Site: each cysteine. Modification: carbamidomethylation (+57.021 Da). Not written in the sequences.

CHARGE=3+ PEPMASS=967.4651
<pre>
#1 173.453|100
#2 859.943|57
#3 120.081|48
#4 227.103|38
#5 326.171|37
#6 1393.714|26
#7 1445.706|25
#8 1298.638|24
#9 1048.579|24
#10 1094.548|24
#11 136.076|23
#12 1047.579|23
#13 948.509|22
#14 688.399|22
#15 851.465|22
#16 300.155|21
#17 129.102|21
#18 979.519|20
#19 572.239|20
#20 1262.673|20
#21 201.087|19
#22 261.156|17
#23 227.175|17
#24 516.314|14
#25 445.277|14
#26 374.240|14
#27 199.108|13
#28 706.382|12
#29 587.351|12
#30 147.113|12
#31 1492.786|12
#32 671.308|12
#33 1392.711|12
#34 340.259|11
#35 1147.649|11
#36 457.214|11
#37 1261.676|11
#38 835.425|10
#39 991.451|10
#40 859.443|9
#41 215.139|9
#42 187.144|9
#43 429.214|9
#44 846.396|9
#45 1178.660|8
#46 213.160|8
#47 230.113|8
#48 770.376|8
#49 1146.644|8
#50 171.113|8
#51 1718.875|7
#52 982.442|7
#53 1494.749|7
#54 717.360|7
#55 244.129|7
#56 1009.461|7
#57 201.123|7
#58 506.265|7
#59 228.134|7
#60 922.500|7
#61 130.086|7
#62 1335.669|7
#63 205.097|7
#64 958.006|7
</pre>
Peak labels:
120.081	immonium F
1445.706	y(14)
1298.638	y(13)
1094.548	y(11)
136.076	immonium Y
688.399	y(7)
851.465	y(8)
300.155	b(3)
129.102	y(1)-H2O
979.519	y(10)
201.087	b(2)
261.156	y(2)
516.314	y(5)
445.277	y(4)
374.240	y(3)
587.351	y(6)
147.113	y(1)
429.214	b(4)-H2O
230.113	int TAG
244.129	y(2)-NH3
1009.461	b(10)-H2O
922.500	y(9)
130.086	y(1)-NH3
Proposed peptides:
#1 EAVFYGTGTTAGSNVFGFDGAYTAAAINK	99%
Modifications: none
Monoisotopic mass: 2899.3665 Da
Precursor error: +2.4 ppm
Bonds covered: 15 of 28
From protein: Outer membrane porin (SMUL_0926, A0AA86AMI0)
Location: 199-227
Protein's organism: Sulfurospirillum multivorans
Likely interfering peptide: LTPEVMDVVLESIDLMK [z=2] - b(2) 215.139, y(4) 506.265, y(6) 706.382, y(7) 835.425, y(8) 948.509, y(9) 1047.579, y(10) 1146.644, y(11) 1261.676, y(12) 1392.711

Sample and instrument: The study's record names Sulfurospirillum multivorans and Sulfurospirillum cavolei NBRC 109482. Sample conditions: material: cells; extract: crude extract, short SDS gel cleanup. The proteins had been digested by trypsin. Instrument = Orbitrap Fusion; fragmentation = HCD.